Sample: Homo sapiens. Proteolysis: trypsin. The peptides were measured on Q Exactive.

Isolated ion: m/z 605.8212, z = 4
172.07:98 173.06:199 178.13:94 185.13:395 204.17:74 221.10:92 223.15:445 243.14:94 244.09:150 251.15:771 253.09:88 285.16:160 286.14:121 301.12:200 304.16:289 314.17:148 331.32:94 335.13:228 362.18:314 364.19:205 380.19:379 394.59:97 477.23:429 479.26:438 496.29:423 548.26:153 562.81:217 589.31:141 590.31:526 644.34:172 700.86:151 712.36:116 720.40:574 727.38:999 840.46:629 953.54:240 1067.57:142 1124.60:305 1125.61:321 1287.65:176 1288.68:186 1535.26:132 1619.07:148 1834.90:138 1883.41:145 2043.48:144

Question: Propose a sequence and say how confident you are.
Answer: HIEVQILGDQYGNILHLYER(+10)
Reliability: 99%

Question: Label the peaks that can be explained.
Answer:
172.07 internal GN
173.06 internal GD
185.13 y1
223.15 a2
243.14 internal IE
244.09 internal DQ
251.15 b2
285.16 internal GNI
286.14 internal LGD
301.12 internal GDQ
304.16 b5++
314.17 y2
335.13 internal YGN
362.18 b3-H2O
364.19 y5++
380.19 b3
477.23 y3
479.26 b4
562.81 y9++
589.31 b5-H2O
590.31 y4
644.34 y10++
720.40 b6
727.38 y5
840.46 y6
953.54 y7
1124.60 y9
1125.61 y9 isotope

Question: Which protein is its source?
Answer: Pyruvate carboxylase, mitochondrial (PC, P11498), residues 244 to 263.

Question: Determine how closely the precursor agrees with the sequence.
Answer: The theoretical value, m/z 605.8204, yields a relative error of +1.4 ppm.

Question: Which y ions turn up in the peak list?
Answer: y1, y2, y3, y4, y5, y6, y7, y9 and y10.

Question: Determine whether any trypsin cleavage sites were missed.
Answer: The peptide contains none.